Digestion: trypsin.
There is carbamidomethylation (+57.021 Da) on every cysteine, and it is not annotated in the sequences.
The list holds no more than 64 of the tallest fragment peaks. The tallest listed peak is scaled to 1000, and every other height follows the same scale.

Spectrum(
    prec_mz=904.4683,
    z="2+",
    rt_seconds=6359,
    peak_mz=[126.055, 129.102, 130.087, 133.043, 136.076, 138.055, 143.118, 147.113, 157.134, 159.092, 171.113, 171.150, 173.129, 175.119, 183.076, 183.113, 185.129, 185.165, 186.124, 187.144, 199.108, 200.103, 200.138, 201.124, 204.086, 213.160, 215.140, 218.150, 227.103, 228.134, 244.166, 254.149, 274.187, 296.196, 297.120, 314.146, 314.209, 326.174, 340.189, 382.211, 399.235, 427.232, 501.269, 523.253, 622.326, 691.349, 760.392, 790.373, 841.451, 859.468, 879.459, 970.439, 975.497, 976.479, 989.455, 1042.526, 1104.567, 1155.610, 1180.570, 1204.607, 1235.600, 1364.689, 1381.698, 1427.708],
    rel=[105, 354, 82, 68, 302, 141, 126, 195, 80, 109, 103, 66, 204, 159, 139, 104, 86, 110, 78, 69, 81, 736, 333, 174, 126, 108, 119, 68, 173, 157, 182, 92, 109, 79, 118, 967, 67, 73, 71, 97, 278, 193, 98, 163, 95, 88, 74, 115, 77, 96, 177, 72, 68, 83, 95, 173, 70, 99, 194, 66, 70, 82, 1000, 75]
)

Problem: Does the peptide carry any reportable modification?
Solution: None.

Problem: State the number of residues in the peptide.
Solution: Residues: 16.

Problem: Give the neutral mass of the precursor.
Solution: In daltons, 1806.922, from (m/z − 1.00728) × 2.

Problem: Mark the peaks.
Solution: 129.10 y1-H2O | 130.09 y1-NH3 | 136.08 immonium Y | 147.11 y1 | 173.13 int SL-CO | 183.08 b2-NH3 | 183.11 int SL-H2O | 185.17 int LV-CO | 199.11 int PE-CO | 200.10 b2 | 200.14 int NI-CO | 201.12 int SL | 213.16 int LV | 227.10 int PE | 228.13 int NI | 297.12 b3-NH3 | 314.15 b3 | 340.19 int IPE | 399.24 a4 | 427.23 b4 | 523.25 y4 | 622.33 y5 | 691.35 y12++ | 879.46 y8 | 1042.53 y9 | 1155.61 y10 | 1364.69 y12-NH3 | 1381.70 y12

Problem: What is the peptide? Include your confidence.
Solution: {"AQNIPELYGSLVFNDK": "99%"}

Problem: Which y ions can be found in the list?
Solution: y1, y4, y5, y8, y9, y10 and y12.